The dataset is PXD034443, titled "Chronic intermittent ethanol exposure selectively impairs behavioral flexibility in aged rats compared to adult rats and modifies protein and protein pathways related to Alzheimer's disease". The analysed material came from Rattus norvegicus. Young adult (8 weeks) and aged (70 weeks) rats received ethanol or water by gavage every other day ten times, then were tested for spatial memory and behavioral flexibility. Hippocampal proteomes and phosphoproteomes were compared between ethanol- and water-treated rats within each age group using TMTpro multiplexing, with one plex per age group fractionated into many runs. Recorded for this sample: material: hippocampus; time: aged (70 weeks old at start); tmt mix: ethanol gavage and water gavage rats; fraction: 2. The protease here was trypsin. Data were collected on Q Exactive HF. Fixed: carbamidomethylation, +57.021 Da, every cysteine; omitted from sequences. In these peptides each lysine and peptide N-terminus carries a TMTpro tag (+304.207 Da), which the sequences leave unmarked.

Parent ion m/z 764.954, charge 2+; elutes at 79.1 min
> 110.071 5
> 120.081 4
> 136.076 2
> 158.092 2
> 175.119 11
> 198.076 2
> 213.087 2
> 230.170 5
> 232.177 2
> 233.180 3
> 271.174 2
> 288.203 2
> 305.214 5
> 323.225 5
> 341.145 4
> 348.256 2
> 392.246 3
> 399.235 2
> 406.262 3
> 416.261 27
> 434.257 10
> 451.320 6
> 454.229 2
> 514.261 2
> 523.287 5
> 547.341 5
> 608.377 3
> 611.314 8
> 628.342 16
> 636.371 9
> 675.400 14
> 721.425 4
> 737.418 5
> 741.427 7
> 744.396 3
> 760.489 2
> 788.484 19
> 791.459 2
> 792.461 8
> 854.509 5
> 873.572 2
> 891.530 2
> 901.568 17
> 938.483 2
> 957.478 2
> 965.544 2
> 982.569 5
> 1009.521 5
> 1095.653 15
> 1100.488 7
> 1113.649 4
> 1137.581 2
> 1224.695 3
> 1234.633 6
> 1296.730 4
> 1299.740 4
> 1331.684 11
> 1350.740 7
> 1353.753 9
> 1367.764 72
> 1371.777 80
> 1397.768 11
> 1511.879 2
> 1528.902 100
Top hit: ELQLIPDQLR, 0.99
Mods: only the fixed ones
Molecular formula: C62[13C]7H118N16[15N]2O20
Monoisotopic mass: 1527.8945 Da
Explained intensity: 49%
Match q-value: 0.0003
Neutral mass: 1527.893 Da
Interpreted peaks:
| m/z | ion |
|---|---|
| 158.092 | y1-NH3 |
| 175.119 | y1 |
| 271.174 | y2-NH3 |
| 288.203 | y2 |
| 305.214 | intact tag |
| 341.145 | internal PDQ |
| 399.235 | y3-NH3 |
| 406.262 | a1 |
| 416.261 | y3 |
| 434.257 | b1 |
| 454.229 | internal IPDQ |
| 514.261 | y4-NH3 |
| 547.341 | b2 |
| 611.314 | y5-NH3 |
| 628.342 | y5 |
| 675.400 | b3 |
| 741.427 | y6 |
| 760.489 | a4 |
| 788.484 | b4 |
| 854.509 | y7 |
| 873.572 | a5 |
| 901.568 | b5 |
| 965.544 | y8-NH3 |
| 982.569 | y8 |
| 1095.653 | y9 |
| 1113.649 | b7 |
| 1528.902 | p |